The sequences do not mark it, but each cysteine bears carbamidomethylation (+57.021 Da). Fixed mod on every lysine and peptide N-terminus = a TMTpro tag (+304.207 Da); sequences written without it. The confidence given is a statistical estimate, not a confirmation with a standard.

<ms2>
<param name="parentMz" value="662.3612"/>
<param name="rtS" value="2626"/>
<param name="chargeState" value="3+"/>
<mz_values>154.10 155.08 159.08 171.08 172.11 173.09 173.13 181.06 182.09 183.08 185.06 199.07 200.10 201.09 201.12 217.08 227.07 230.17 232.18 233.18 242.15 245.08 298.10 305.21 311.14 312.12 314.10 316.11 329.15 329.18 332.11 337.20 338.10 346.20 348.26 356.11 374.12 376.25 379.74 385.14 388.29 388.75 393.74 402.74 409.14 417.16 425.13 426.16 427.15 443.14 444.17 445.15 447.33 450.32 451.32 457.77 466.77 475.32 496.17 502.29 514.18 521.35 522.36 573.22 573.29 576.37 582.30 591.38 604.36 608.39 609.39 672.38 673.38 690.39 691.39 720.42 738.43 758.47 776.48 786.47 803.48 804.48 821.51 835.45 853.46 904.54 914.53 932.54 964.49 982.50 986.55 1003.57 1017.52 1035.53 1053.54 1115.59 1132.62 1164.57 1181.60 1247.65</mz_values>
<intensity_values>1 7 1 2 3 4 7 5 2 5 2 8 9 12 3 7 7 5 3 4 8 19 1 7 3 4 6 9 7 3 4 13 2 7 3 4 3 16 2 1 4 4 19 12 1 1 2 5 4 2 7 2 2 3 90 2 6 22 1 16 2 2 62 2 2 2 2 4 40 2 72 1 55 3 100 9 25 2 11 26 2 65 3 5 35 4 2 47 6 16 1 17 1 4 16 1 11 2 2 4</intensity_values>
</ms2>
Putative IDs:
1. AVESIQAEDESAK 99%
Molecular formula: C72[13C]14H143N17[15N]4O31; Precursor error: +0.4 ppm; Bonds covered: 12 of 12; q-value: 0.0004; Protein match: E3 ubiquitin-protein transferase MAEA (Maea, Q4VC33); Protein positions: 85-97; Species: Mus musculus; Neutral mass: 1984.062 Da; Order not fixed by the main ion series: none
Explained peaks:
int. SA 159.08
int. QA-CO 172.11
int. AE-CO 173.09
int. SI-CO 173.13
int. AE-H2O 183.08
int. ES-H2O 199.07
int. QA 200.10
int. AE 201.09
int. SI 201.12
int. ES 217.08
int. ED-H2O 227.07
int. IQ 242.15
int. ED 245.08
int. AED-H2O 298.10
tag ion 305.21
int. QAE-H2O 311.14
int. DES-H2O 314.10
int. AED 316.11
int. QAE 329.15
int. SIQ 329.18
int. DES 332.11
a1 348.26
int. EDE-H2O 356.11
int. EDE 374.12
b1 376.25
int. QAED 444.17
int. AEDE 445.15
a2 447.33
y1 451.32
b2 475.32
y2 522.36
a3 576.37
y8-H2O^2 582.30
y3-H2O 591.38
b3 604.36
y3 609.39
b4-H2O 673.38
b4 691.39
y4-H2O 720.42
y4 738.43
a5 776.48
b5-H2O 786.47
b5 804.48
y5-H2O 835.45
y5 853.46
a6 904.54
b6-H2O 914.53
b6 932.54
y6-H2O 964.49
y6 982.50
b7-NH3 986.55
b7 1003.57
y7-H2O 1035.53
y7 1053.54
b8-NH3 1115.59
b8 1132.62
y8-NH3 1164.57
y8 1181.60
b9 1247.65

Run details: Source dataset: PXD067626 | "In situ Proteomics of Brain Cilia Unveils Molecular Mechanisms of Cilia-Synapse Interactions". Sample organism: Mus musculus. Sample conditions: extract: streptavidin-enriched biotinylated proteins; fraction: fraction 2. Proteins were cut into peptides with trypsin. Peptide fragmentation: HCD.